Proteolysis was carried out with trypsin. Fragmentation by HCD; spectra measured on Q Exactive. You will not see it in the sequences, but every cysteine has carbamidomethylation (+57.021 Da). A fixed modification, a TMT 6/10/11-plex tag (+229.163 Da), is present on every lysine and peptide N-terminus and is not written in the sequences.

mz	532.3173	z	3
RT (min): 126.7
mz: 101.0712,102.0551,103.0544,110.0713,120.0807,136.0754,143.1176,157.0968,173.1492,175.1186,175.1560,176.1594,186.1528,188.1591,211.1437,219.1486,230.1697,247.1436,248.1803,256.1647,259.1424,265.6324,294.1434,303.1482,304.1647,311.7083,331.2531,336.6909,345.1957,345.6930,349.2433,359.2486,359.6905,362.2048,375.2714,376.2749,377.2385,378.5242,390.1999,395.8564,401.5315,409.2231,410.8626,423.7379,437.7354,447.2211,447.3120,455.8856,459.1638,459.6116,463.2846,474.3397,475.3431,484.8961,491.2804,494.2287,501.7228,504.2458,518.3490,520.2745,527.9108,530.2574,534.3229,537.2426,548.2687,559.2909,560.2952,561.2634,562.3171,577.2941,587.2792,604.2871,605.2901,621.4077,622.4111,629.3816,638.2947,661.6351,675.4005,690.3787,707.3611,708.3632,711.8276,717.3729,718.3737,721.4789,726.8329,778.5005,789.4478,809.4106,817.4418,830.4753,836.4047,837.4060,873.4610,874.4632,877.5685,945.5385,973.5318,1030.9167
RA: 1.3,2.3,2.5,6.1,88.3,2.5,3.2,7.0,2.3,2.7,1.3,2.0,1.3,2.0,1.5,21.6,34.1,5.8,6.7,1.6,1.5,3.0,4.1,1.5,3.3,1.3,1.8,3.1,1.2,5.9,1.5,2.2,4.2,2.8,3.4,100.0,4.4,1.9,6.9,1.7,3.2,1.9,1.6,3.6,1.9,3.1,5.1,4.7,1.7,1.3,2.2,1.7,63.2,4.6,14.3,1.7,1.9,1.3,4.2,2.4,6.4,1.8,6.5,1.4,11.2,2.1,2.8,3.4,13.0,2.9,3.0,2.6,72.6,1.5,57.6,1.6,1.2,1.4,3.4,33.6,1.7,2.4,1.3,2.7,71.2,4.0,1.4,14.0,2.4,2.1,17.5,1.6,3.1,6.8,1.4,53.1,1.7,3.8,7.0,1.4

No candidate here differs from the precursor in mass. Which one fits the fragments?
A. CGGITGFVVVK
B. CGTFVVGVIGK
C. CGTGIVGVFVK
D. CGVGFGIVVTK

Choose C, CGTGIVGVFVK.

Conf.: 0.99
Ion assignments:
* 376.2749 = y1
* 475.3431 = y2
* 622.4111 = y3
* 311.7083 = y3(2+)
* 721.4789 = y4
* 778.5005 = y5
* 877.5685 = y6
* 390.1999 = b1
* 447.2211 = b2
* 548.2687 = b3
* 605.2901 = b4
* 718.3737 = b5
* 817.4418 = b6
* 874.4632 = b7
* 973.5318 = b8
* 359.2486 = y1-17
* 530.2574 = b3-18
* 587.2792 = b4-18
* 362.2048 = a1
* 520.2745 = a3
* 577.2941 = a4
* 690.3787 = a5
* 789.4478 = a6
* 945.5385 = a8
* 157.0968 = internal VG
* 219.1486 = internal VF-28
* 247.1436 = internal VF
* 256.1647 = internal VGV
* 304.1647 = internal GVF
* 120.0807 = imm F
* 230.1697 = cleaved tag